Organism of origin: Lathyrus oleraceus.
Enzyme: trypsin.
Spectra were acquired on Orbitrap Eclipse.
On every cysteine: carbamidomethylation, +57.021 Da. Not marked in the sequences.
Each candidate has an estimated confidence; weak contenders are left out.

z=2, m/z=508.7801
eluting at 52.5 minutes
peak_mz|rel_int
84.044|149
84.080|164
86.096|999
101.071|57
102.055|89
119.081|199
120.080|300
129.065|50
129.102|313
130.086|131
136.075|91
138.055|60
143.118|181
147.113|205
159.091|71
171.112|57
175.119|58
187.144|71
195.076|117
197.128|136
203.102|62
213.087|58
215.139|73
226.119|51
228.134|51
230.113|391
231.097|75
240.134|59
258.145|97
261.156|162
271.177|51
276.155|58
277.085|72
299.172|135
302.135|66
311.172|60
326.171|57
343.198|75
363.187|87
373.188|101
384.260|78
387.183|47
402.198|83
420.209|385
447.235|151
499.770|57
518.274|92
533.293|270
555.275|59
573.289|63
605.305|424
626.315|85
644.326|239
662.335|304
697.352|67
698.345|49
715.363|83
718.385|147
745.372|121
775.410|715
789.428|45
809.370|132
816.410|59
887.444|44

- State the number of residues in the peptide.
  Residue count: 10.

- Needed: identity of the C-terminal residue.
  Lysine, i.e. K.

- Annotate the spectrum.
  147.113 → y(1)
261.156 → y(2)
447.235 → y(3)
518.274 → y(4)
605.305 → y(5)
718.385 → y(6)
775.410 → y(7)
129.065 → b(2)
299.172 → b(4)
129.102 → y(1)-H2O
130.086 → y(1)-NH3
101.071 → a(2)
271.177 → a(4)
499.770 → precursor-H2O++
228.134 → internal GIG
240.134 → internal GIS-H2O
258.145 → internal GIS
84.080 → Imm-K-NH3
86.096 → Imm-L/I
159.091 → Imm-W

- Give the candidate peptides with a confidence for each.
  AGIGISAWNK
Probability: 99%
Other contenders: n/a
Another precursor seems to contribute: TQITEAAM[+15.9949]ELGSEK (3+), giving b(2) 230.113, y(2) 276.155, b(3) 343.198, y(3) 363.187, y(4) 420.209, y(5) 533.293, b(5) 573.289, b(6) 644.326, y(6) 662.335, b(7) 715.363, y(7) 809.370